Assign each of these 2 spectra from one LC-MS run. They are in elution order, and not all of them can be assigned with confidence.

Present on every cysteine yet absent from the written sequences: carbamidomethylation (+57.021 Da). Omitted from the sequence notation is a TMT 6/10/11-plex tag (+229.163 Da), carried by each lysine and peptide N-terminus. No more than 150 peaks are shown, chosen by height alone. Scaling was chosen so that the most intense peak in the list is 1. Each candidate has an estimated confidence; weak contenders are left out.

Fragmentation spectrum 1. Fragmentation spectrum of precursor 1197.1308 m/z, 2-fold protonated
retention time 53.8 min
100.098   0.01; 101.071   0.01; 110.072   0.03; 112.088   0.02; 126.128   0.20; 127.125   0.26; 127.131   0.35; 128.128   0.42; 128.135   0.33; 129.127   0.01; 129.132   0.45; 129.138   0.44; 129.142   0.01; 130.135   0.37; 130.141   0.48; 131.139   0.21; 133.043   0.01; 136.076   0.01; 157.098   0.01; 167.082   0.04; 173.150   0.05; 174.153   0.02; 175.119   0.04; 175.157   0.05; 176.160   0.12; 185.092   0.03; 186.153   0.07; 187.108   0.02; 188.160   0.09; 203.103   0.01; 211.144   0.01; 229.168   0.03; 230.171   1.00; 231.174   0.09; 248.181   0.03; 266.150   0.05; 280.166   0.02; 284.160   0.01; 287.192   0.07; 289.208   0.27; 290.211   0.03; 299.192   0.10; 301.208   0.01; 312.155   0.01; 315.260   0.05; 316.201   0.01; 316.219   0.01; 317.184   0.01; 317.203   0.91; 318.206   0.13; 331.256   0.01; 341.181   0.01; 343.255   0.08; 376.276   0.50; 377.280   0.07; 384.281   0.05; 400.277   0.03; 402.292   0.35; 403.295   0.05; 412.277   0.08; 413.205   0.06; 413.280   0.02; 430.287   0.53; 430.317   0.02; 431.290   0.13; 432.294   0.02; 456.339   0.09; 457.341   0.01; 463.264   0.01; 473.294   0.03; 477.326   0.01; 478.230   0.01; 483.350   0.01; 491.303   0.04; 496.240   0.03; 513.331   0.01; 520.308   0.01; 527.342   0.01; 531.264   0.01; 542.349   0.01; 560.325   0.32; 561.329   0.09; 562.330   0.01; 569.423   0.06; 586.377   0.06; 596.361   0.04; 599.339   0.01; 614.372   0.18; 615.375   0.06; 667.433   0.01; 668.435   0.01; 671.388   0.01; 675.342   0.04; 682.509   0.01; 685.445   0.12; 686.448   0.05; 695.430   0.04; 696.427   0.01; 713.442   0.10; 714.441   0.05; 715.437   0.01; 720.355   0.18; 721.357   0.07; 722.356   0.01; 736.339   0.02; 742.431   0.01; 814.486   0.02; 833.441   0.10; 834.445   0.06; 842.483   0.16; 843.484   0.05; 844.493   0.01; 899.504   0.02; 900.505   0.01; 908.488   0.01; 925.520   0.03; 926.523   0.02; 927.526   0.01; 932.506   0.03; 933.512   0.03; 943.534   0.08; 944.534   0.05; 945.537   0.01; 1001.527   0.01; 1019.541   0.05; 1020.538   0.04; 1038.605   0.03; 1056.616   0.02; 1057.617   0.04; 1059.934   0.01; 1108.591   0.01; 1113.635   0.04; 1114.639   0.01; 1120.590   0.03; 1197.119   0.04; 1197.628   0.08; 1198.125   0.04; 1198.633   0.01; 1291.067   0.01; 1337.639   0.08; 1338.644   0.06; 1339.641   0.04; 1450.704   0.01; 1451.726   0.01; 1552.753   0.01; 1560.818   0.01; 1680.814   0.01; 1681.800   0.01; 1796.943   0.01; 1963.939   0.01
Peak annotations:
376.276  y1+
491.303  y2+
560.325  y3+
720.355  y4+
833.441  y5+
932.506  y6+
1019.541  y7+
1120.590  y8+
1337.639  y10+
1680.814  y13+
317.203  b1+
430.287  b2+
527.342  b3+
614.372  b4+
713.442  b5+
842.483  b6+
943.534  b7+
1056.616  b8+
1113.635  b9+
1560.818  b13+
473.294  y2-H2O+
1001.527  y7-H2O+
412.277  b2-H2O+
596.361  b4-H2O+
695.430  b5-H2O+
925.520  b7-H2O+
1038.605  b8-H2O+
289.208  a1+
402.292  a2+
586.377  a4+
685.445  a5+
814.486  a6+
157.098  int. PS-CO
167.082  int. PS-H2O
185.092  int. PS
187.108  int. SV
211.144  int. LP
266.150  int. PSV-H2O
284.160  int. PSV
413.205  int. PSVE
133.043  imm. C(cam)
230.171  cleaved tag
126.128  tag reporter
127.125  tag reporter
127.131  tag reporter
128.128  tag reporter
128.135  tag reporter
129.127  tag reporter
129.132  tag reporter
129.138  tag reporter
129.142  tag reporter
130.135  tag reporter
130.141  tag reporter
131.139  tag reporter
231.174  cleaved tag 13C
290.211  a1+ 13C
318.206  b1+ 13C
377.280  y1+ 13C
403.295  a2+ 13C
413.280  b2-H2O+ 13C
431.290  b2+ 13C
432.294  b2+ 13C2
561.329  y3+ 13C
562.330  y3+ 13C2
615.375  b4+ 13C
686.448  a5+ 13C
696.427  b5-H2O+ 13C
714.441  b5+ 13C
721.357  y4+ 13C
722.356  y4+ 13C2
834.445  y5+ 13C
843.484  b6+ 13C
844.493  b6+ 13C2
926.523  b7-H2O+ 13C
927.526  b7-H2O+ 13C2
933.512  y6+ 13C
944.534  b7+ 13C
945.537  b7+ 13C2
1020.538  y7+ 13C
1114.639  b9+ 13C
1338.644  y10+ 13C
1339.641  y10+ 13C2
Likeliest peptide: SLPSVETLGCTSVICS[-18.0106]DK (70%) / SLPSVETLGCTSVICSD[-18.0106]K (20%)
Too few site-determining ions to place the modification firmly.

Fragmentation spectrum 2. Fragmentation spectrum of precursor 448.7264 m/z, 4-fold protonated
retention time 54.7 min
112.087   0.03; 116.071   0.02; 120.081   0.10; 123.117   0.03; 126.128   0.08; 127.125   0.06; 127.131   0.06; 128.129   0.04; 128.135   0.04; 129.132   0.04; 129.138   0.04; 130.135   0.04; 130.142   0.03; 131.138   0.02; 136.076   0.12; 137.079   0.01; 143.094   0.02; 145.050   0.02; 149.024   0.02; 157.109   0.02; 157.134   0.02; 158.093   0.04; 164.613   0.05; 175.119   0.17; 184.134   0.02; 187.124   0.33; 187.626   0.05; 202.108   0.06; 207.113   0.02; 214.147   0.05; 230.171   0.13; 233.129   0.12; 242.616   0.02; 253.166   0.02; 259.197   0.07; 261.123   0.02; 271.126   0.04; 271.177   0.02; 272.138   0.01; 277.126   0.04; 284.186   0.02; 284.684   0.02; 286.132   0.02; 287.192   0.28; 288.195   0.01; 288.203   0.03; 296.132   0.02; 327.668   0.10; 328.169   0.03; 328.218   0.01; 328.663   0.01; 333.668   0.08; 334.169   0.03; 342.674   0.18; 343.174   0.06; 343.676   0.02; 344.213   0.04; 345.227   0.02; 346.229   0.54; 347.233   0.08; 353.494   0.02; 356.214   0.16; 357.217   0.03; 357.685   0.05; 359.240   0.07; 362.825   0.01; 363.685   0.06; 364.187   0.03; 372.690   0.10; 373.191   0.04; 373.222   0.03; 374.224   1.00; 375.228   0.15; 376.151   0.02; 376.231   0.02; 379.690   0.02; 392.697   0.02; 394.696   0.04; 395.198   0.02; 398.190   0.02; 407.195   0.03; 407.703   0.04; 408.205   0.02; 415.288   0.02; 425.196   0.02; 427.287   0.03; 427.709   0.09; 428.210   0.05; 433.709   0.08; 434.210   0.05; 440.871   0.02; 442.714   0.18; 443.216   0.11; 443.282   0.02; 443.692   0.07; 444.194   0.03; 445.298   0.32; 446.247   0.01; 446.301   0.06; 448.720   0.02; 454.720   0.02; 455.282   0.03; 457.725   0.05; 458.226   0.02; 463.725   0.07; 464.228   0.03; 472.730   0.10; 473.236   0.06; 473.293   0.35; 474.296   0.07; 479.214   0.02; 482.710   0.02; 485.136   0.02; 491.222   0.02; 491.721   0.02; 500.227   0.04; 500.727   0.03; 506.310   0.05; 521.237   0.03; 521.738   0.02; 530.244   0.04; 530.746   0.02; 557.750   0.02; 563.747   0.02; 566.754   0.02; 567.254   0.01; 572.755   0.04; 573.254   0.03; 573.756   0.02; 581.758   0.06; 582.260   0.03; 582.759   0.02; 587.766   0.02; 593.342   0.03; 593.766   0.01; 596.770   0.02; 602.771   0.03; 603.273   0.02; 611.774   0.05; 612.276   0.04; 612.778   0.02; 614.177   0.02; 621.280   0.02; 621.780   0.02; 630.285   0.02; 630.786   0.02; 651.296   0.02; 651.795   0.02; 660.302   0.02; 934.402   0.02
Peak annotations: none made
Likeliest peptide: no confident match

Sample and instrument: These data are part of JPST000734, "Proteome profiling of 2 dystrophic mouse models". Sample source (organism): Mus musculus. Experimental condition: strain: C57BL/6 background; material: tibialis anterior muscle; health: mixed: healthy and Duchenne muscular dystrophy models; time: 16 weeks of age; multiplexed genotypes: wild type, mdx, mdx52 (3 mice each); fraction: IEF fraction 41. Proteins were cut into peptides with trypsin. These are HCD spectra acquired on Q Exactive.